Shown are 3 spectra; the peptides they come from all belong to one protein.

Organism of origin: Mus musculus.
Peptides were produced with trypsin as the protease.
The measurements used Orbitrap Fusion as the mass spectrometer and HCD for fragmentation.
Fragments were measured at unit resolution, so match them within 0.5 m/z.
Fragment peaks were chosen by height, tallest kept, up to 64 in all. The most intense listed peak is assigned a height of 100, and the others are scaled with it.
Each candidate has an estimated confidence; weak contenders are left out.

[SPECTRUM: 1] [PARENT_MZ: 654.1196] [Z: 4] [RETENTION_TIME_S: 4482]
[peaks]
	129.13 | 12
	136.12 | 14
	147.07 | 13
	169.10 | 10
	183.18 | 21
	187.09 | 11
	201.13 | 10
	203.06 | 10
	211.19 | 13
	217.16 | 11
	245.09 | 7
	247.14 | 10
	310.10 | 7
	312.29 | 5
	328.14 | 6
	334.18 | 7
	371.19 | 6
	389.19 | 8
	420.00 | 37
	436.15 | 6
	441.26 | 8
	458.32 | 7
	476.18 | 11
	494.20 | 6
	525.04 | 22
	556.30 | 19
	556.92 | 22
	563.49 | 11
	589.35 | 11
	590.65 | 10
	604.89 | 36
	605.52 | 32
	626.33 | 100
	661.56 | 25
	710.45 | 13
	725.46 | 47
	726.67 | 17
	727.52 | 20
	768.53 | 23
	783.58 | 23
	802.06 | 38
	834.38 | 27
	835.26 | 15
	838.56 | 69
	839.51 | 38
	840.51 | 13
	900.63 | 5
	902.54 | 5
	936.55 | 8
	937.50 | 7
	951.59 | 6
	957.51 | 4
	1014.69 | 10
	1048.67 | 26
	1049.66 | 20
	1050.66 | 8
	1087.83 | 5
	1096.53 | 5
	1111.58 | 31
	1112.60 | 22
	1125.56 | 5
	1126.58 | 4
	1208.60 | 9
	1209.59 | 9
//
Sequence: LPTEPPRWSSGLPFPIPPREVIK
Match confidence: firm
Competing matches: none found
Peaks accounted for:
129.13	y1-H2O
147.07	y1
183.18	a2
211.19	b2
312.29	b3
371.19	y6²⁺
420.00	y7²⁺
441.26	b4
525.04	y9²⁺
604.89	b11²⁺
661.56	b12²⁺
725.46	y19³⁺
783.58	b14²⁺
802.06	y21³⁺
834.38	y22³⁺
838.56	y7
839.51	y7+i
951.59	y8
1048.67	y9
1049.66	y9+i
1208.60	b11
1209.59	b11+i

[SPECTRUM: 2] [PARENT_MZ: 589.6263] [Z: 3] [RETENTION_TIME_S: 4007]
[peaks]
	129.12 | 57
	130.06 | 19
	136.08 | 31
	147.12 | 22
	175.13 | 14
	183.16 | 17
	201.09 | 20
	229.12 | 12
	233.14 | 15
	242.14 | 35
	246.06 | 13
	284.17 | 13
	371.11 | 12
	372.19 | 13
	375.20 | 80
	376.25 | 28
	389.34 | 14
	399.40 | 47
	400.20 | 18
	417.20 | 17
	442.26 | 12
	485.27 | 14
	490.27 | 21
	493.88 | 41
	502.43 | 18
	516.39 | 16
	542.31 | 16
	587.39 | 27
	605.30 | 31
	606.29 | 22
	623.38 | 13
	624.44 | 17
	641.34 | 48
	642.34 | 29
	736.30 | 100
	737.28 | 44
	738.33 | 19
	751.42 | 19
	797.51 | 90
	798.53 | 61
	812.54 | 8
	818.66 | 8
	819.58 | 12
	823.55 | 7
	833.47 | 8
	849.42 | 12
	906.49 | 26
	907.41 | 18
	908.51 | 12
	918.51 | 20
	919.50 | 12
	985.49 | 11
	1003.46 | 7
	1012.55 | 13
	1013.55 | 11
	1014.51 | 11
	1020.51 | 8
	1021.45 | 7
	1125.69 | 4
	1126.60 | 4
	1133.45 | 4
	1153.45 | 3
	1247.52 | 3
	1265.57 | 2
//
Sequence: IKFINMNGLMDDPMK
Match confidence: firm
Competing matches: none found
Peaks accounted for:
129.12	y1-H2O
147.12	y1
242.14	b2
372.19	b3-NH3
375.20	y3
376.25	y3+i
389.34	b3
485.27	b4-NH3
490.27	y4
502.43	b4
516.39	b9²⁺
605.30	y5
624.44	y11-H2O²⁺
736.30	y6
737.28	y6+i
849.42	y7
906.49	y8
907.41	y8+i
918.51	b8
919.50	b8+i
1003.46	y9-NH3
1020.51	y9
1133.45	y10-H2O
1247.52	y11-H2O
1265.57	y11

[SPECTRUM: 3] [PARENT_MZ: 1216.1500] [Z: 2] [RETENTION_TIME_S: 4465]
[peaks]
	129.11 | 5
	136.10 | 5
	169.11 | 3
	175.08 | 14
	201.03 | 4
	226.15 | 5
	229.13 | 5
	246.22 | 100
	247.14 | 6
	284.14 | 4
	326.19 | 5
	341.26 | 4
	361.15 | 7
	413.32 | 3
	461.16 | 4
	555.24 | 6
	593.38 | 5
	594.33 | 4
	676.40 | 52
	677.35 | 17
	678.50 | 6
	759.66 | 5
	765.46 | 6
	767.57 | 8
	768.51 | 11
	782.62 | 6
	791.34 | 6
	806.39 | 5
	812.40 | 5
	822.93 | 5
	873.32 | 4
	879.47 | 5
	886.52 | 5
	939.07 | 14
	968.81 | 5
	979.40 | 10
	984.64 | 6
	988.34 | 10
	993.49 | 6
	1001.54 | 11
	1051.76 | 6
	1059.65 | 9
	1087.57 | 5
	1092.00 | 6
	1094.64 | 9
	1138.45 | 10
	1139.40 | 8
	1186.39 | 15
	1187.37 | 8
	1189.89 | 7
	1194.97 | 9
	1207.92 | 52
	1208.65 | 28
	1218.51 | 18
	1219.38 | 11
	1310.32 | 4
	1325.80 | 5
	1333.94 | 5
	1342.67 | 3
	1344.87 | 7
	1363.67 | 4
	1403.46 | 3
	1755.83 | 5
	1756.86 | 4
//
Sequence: SIIGSPGRPFPALHPLDIMADAR
Match confidence: firm
Competing matches: none found
Peaks accounted for:
175.08	y1
201.03	b2
229.13	y2-NH3
246.22	y2
361.15	y3
676.40	y6
677.35	y6+i
768.51	b8
791.34	y7
886.52	y8-H2O
939.07	y17²⁺
1001.54	y9
1059.65	y20²⁺
1138.45	y10
1139.40	y10+i

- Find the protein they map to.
  Nuclear receptor corepressor 2 (Ncor2, Q9WU42).